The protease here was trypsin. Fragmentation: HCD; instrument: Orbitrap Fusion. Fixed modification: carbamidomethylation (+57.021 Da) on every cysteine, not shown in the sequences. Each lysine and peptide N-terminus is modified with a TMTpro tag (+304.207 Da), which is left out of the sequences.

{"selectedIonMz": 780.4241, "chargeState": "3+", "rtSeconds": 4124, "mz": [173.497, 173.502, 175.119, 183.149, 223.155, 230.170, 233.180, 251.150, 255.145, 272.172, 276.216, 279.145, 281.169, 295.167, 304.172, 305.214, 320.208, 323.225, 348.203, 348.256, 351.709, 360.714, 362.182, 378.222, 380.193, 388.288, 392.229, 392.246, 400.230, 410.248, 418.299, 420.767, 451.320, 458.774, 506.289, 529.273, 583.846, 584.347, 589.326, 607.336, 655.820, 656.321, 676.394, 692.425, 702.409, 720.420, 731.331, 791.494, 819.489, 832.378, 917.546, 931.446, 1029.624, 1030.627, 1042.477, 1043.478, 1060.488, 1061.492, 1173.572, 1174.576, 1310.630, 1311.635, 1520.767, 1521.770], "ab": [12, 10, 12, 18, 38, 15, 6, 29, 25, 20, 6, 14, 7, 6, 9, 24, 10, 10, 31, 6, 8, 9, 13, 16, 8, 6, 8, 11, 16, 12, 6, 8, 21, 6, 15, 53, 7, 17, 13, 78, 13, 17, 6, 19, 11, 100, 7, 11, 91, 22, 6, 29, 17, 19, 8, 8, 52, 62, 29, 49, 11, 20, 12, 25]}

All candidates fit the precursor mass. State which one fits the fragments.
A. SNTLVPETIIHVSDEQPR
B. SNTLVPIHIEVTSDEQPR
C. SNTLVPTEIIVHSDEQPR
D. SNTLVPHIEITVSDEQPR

Answer: B
b and y ions with a match: 11 for A, 19 for B, 11 for C and 14 for D.

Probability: 99%
Fragment ions:
* 175.119 = y1
* 223.155 = int(IH-CO)
* 251.150 = int(IH)
* 255.145 = y2-NH3
* 272.172 = y2
* 305.214 = tag ion
* 348.203 = int(PIH)
* 362.182 = int(HIE-H2O)
* 380.193 = int(HIE)
* 392.246 = b1
* 400.230 = y3
* 506.289 = b2
* 529.273 = y4
* 583.846 = b8^2
* 589.326 = b3-H2O
* 607.336 = b3
* 655.820 = y11^2
* 656.321 = y11^2 iso1
* 692.425 = a4
* 702.409 = b4-H2O
* 720.420 = b4
* 731.331 = y6
* 791.494 = a5
* 819.489 = b5
* 832.378 = y7
* 931.446 = y8
* 1029.624 = b7
* 1030.627 = b7 iso1
* 1042.477 = y9-H2O
* 1043.478 = y9-H2O iso1
* 1060.488 = y9
* 1061.492 = y9 iso1
* 1173.572 = y10
* 1310.630 = y11
* 1520.767 = y13